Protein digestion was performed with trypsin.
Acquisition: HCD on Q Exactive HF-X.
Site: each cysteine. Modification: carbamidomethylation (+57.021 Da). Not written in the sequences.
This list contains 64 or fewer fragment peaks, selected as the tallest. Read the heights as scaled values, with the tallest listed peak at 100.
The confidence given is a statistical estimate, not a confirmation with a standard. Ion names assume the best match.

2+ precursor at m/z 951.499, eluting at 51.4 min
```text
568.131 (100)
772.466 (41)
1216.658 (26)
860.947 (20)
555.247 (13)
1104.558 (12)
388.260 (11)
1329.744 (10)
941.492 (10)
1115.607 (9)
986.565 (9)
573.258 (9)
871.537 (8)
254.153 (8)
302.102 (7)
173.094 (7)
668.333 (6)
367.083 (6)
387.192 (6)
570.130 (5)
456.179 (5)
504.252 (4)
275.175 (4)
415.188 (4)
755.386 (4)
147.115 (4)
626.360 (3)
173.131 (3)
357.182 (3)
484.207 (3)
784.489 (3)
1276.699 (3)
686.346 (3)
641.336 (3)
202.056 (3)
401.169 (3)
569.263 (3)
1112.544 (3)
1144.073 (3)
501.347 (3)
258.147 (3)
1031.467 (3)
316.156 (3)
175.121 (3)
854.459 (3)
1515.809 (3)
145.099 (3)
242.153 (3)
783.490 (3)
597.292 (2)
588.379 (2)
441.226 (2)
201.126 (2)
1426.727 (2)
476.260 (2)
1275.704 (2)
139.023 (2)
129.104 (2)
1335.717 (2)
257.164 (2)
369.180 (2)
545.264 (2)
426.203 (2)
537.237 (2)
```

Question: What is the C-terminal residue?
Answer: Lysine (K)

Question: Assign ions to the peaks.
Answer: y1 = 147.115, y2 = 275.175, y3 = 388.260, y4 = 501.347, y5 = 588.379, y7 = 772.466, y8 = 871.537, y9 = 986.565, y10 = 1115.607, y11 = 1216.658, y12 = 1329.744, y14 = 1515.809, b2 = 173.094, b4 = 387.192, b6 = 573.258, b7 = 686.346, b10 = 1031.467, y1-H2O = 129.104, y2-H2O = 257.164, y2-NH3 = 258.147, b3-H2O = 254.153, b4-H2O = 369.180, b5-H2O = 426.203, b6-H2O = 555.247, b7-H2O = 668.333, a2 = 145.099, a6 = 545.264, internal-TV-CO = 173.131, internal-TV = 201.126, internal-LQ = 242.153, internal-DGE = 302.102, internal-TVD = 316.156, internal-VDGE = 401.169, internal-DGEI = 415.188, internal-PSSILQ = 626.360

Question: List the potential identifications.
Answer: ATVDGEITEDVPSSILQK [99%]

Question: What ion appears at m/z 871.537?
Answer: For m/z 871.537, the assignment is y8: the last 8 residues (VPSSILQK), charge 1+.